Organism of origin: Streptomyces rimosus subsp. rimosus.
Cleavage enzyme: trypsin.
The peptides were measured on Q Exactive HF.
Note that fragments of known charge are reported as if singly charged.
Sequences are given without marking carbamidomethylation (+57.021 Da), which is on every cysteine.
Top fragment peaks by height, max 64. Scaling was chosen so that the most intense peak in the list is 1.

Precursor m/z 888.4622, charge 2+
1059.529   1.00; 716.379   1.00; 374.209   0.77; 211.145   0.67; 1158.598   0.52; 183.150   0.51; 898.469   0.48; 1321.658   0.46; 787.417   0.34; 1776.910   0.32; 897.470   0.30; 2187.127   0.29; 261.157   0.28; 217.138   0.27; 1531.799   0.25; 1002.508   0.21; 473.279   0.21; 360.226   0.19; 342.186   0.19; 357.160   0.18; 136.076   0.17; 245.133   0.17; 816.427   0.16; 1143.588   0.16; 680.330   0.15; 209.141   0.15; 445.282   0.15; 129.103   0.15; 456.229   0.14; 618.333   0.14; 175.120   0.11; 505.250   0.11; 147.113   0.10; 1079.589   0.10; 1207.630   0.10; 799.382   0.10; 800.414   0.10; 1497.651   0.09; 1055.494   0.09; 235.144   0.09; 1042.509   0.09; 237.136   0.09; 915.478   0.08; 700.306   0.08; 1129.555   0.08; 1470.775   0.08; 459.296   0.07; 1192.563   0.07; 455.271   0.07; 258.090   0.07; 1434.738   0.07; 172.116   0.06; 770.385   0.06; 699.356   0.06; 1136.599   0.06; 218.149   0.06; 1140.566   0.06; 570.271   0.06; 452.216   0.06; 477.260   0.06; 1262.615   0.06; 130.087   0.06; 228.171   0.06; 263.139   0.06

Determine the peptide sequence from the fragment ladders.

The precursor, m/z 888.4622 with charge state 2+, has neutral mass 1774.910 Da.

y ladder, starting at 19.018 for water plus a proton, read from the C-terminus:
y1 147.113: +128.095 = K
y2 261.157: +114.044 = N
y3 360.226: +99.069 = V
y4 459.296: +99.070 = V
y6 716.379: +257.083 = a gap consistent with C(+57.02) + P, or E + Q
y7 787.417: +71.038 = A
y8 915.478: +128.061 = Q
y9 1002.508: +87.030 = S
y10 1059.529: +57.021 = G
y11 1158.598: +99.069 = V
y12 1321.658: +163.060 = Y
y13 1434.738: +113.080 = L/I
y14 1531.799: +97.061 = P
The gap from the last y ion to the whole peptide (MH+) is 244.12, which corresponds to a gap consistent with F + P, or L/I + M

The b ladder begins at 1.007 (a proton) and is read from the N-terminus:
b2 245.133: +244.126 = a gap consistent with F + P, or L/I + M
b3 342.186: +97.053 = P
b4 455.271: +113.085 = L/I
b5 618.333: +163.062 = Y

These singly charged ions give only part of the sequence: [244.126 Da]PLYVGSQA[257.083 Da]VVNK. Read L as L or I.

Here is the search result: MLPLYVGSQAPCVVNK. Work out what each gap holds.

ML accounts for the 244.126 gap (calc. 244.125).
PC[Carbamidomethyl] accounts for the 257.083 gap (calc. 257.083).
Peptide mass: 1774.911 Da (calculated).

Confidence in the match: 99%
What each peak is: {"129.10": "y1-H2O", "130.09": "y1-NH3", "136.08": "imm. Y", "147.11": "y1", "183.15": "int. LP-CO", "211.15": "int. LP", "217.14": "a2", "235.14": "int. YV-CO", "245.13": "b2", "258.09": "int. PC", "261.16": "y2", "263.14": "int. YV", "342.19": "b3", "357.16": "int. PCV", "360.23": "y3", "374.21": "int. PLY", "455.27": "b4", "456.23": "int. PCVV", "459.30": "y4", "473.28": "int. PLYV", "570.27": "int. PCVVN", "618.33": "b5", "699.36": "y6-NH3", "716.38": "y6", "770.39": "y7-NH3", "787.42": "y7", "915.48": "y8", "1002.51": "y9", "1042.51": "y10-NH3", "1059.53": "y10", "1158.60": "y11", "1321.66": "y12", "1434.74": "y13", "1531.80": "y14"}